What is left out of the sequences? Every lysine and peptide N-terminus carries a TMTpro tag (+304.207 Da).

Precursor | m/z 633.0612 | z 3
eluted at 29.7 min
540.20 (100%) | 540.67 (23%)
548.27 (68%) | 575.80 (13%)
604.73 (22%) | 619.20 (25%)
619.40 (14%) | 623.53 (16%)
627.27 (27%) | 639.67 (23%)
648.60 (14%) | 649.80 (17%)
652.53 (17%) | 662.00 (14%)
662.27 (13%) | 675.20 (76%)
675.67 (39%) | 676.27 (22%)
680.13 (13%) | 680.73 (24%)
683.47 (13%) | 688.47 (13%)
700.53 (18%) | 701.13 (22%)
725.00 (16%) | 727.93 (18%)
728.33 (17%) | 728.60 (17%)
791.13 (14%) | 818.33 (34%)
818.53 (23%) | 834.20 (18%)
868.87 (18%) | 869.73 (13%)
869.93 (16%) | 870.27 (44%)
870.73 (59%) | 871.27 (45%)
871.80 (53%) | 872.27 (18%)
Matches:
1. KLNDAQAPK (prob. 95%)
PTMs: only the fixed ones
Molecular formula: C66[13C]21H148N16[15N]6O23
Precursor error: +0.2 ppm
Share of listed intensity explained: 30%
Cleavages seen: 4 of 8
Observed mass: 1896.162 Da
Order taken from the database: K1-D4, P8-K9
Peak assignments:
- b4^2, 540.20
- b7^2, 675.20
- y2, 548.27
- y5, 818.33
- y3, 619.20
- b5^2, 575.80

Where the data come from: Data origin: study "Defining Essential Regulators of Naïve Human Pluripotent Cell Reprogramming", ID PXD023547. Sample source (organism): Homo sapiens. Sample details: material: pluripotent stem cell chromatin; extract: anti-PCGF3+5 chromatin immunoprecipitation (RIME). Peptides were generated by digestion with trypsin. Recorded with CID fragmentation (instrument: Orbitrap Fusion Lumos). Low-resolution MS/MS; allow 0.5 m/z on fragment masses.